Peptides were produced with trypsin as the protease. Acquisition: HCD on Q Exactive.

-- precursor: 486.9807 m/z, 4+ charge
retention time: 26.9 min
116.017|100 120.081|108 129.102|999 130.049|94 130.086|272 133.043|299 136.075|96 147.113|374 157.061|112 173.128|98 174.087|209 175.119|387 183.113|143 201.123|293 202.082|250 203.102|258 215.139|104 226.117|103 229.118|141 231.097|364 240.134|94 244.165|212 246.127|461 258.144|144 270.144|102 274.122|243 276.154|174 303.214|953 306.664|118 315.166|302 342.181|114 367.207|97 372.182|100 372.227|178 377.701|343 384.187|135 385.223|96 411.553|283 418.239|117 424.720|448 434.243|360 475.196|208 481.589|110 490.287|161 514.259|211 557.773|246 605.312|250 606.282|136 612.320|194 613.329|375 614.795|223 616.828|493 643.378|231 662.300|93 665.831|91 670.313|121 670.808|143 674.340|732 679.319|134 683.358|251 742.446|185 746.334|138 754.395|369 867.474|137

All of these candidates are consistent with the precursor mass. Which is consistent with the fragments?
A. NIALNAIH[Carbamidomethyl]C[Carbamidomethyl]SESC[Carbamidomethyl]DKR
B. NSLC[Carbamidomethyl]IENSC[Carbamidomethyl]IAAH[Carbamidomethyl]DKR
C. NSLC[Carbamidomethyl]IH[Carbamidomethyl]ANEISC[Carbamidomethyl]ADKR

Candidate B. Series b and y, matched ions: 3 for A, 19 for B and 7 for C.

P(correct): 0.90
Assigned peaks: 133.043 -> imm. C(cam) | 174.087 -> a2 | 175.119 -> y1 | 202.082 -> b2 | 303.214 -> y2 | 306.664 -> y4^2 | 315.166 -> b3 | 342.181 -> y5^2 | 372.182 -> y9^3 | 377.701 -> y6^2 | 418.239 -> y3 | 434.243 -> y7^2 | 475.196 -> b4 | 514.259 -> y8^2 | 557.773 -> y9^2 | 606.282 -> y10-17^2 | 612.320 -> y4 | 614.795 -> y10^2 | 670.313 -> y11-18^2 | 670.808 -> y11-17^2 | 679.319 -> y11^2 | 683.358 -> y5 | 754.395 -> y6 | 867.474 -> y7